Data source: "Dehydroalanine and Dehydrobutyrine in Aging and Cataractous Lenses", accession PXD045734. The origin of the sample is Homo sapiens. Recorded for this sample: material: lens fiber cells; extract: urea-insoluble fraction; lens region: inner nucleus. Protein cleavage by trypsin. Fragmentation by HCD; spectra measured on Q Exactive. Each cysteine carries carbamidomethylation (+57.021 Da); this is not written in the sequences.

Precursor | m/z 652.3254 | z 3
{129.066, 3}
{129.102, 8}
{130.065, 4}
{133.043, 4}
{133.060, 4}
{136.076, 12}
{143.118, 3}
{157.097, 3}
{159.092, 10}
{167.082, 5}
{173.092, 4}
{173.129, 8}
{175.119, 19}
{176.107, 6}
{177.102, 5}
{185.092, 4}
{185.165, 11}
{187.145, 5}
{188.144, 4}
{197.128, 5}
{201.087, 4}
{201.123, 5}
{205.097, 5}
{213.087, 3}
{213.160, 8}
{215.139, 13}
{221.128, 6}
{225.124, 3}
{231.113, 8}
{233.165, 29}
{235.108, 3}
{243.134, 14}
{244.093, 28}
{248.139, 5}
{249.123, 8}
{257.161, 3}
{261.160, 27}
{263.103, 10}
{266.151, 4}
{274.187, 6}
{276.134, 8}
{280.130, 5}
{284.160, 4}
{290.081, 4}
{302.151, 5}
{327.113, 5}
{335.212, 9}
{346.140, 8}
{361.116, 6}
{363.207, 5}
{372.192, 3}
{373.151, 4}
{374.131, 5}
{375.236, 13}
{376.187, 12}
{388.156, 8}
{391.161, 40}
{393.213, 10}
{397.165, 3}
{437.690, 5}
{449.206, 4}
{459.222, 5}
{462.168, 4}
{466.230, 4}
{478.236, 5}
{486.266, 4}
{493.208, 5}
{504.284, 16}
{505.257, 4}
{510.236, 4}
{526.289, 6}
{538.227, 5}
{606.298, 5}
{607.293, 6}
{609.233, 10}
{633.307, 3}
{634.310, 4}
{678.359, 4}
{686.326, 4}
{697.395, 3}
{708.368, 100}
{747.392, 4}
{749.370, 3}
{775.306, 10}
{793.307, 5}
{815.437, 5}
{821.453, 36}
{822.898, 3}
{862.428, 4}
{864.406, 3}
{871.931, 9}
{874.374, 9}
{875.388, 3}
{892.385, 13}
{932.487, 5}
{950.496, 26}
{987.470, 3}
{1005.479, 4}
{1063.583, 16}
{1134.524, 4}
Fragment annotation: 133.043 = imm(C(cam)) | 175.119 = y1 | 221.128 = a2 | 231.113 = b2-H2O | 249.123 = b2 | 257.161 = y2-NH3 | 266.151 = int. PSV-H2O | 274.187 = y2 | 284.160 = int. PSV | 302.151 = b3-H2O | 361.116 = int. AEC | 375.236 = y3 | 449.206 = b4 | 462.168 = int. TAEC | 486.266 = y4-H2O | 504.284 = y4 | 526.289 = int. PSVLE | 609.233 = b5 | 634.310 = y5-NH3 | 708.368 = y6 | 775.306 = b7-H2O | 793.307 = b7 | 821.453 = y7 | 874.374 = b8-H2O | 892.385 = b8 | 932.487 = y8-H2O | 950.496 = y8 | 987.470 = b9-H2O | 1005.479 = b9 | 1063.583 = y9 | 1134.524 = b10
Peptide call: FTAECPSVLELGFETVR
ID confidence: 0.99
Mods: only the fixed ones
Theoretical neutral mass: 1953.9506 Da
Precursor mass error: +1.9 ppm
Share of listed intensity explained: 43%
Bond coverage: 12 of 16
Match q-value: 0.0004
Protein match: Beta-crystallin A4 (CRYBA4, P53673)
Location: 29-45
Neutral mass: 1953.954 Da
Termini: one end was not made by the enzyme
Residues the ladder does not order: F1-T2, A3-E4, P6-S7, G12-F13